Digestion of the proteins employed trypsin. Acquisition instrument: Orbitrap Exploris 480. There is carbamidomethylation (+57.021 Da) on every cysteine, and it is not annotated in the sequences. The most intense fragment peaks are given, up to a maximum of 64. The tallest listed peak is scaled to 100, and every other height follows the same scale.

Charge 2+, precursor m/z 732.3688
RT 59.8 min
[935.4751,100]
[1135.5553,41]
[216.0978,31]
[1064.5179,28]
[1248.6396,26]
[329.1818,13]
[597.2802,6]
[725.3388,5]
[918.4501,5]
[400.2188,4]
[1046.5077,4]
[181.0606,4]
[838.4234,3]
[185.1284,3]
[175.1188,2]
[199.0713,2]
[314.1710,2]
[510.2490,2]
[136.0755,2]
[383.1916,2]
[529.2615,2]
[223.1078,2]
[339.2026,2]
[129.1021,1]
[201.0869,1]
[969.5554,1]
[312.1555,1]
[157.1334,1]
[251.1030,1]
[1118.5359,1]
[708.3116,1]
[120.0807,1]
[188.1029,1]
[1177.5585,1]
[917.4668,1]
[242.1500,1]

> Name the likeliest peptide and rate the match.
SQLAEPLQSGFMR
ID confidence: 99%

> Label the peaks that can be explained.
120.08 [imm F], 157.13 [int LA-CO], 175.12 [y1], 185.13 [int LA], 188.10 [a2], 199.07 [b2-NH3], 201.09 [int AE], 216.10 [b2], 242.15 [int QL], 312.16 [b3-NH3], 314.17 [int LAE], 329.18 [b3], 339.20 [int PLQ], 383.19 [b4-NH3], 400.22 [b4], 510.25 [y4], 529.26 [b5], 597.28 [y5], 708.31 [y6-NH3], 725.34 [y6], 838.42 [y7], 917.47 [y8-H2O], 918.45 [y8-NH3], 935.48 [y8], 1046.51 [y9-H2O], 1064.52 [y9], 1118.54 [y10-NH3], 1135.56 [y10], 1248.64 [y11]

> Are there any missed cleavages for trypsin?
No site was missed.

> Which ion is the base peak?
Ion y8 is the peak at m/z 935.4751: the last 8 residues (PLQSGFMR), charge 1+.